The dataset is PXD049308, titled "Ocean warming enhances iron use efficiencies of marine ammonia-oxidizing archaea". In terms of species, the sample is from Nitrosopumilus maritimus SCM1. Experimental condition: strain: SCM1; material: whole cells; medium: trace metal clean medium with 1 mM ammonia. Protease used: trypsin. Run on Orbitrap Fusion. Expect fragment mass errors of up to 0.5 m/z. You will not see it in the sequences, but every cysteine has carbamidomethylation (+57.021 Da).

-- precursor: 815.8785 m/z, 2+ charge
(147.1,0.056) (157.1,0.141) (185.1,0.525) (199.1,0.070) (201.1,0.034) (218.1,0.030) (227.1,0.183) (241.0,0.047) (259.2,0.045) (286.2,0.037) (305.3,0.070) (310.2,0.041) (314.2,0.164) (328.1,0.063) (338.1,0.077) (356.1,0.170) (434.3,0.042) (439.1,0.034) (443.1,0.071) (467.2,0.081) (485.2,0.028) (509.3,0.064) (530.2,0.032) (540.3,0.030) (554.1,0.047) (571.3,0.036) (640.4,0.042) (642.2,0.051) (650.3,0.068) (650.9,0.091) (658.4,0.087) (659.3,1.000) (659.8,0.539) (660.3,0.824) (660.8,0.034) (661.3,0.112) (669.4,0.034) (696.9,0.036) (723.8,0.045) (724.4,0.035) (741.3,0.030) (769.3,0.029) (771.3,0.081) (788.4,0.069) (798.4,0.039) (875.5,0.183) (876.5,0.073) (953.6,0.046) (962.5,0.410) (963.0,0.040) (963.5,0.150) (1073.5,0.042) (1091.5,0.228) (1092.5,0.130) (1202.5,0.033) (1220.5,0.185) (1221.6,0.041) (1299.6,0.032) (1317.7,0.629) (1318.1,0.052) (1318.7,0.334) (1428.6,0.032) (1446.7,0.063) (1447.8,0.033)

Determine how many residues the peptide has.
Number of residues: 15.

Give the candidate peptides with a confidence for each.
  LAEPEESSQPEESAK (99%)

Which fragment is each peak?
147.1 = y1; 157.1 = a2; 185.1 = b2; 201.1 = y2-NH3; 218.1 = y2; 286.2 = a3; 305.3 = y3; 314.2 = b3; 434.3 = y4; 540.3 = b5; 659.3 = y12^2; 669.4 = b6; 723.8 = y13^2; 771.3 = y7-NH3; 788.4 = y7; 875.5 = y8; 876.5 = y8+i; 953.6 = b9-H2O; 962.5 = y9; 1073.5 = y10-H2O; 1091.5 = y10; 1092.5 = y10+i; 1202.5 = y11-H2O; 1220.5 = y11; 1221.6 = y11+i; 1299.6 = y12-H2O; 1317.7 = y12; 1428.6 = y13-H2O; 1446.7 = y13; 1447.8 = y13+i

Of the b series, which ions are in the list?
b2, b3, b5 and b6.

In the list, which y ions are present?
y1, y2, y3, y4, y7, y8, y9, y10, y11, y12 and y13.

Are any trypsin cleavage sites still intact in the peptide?
No site was missed.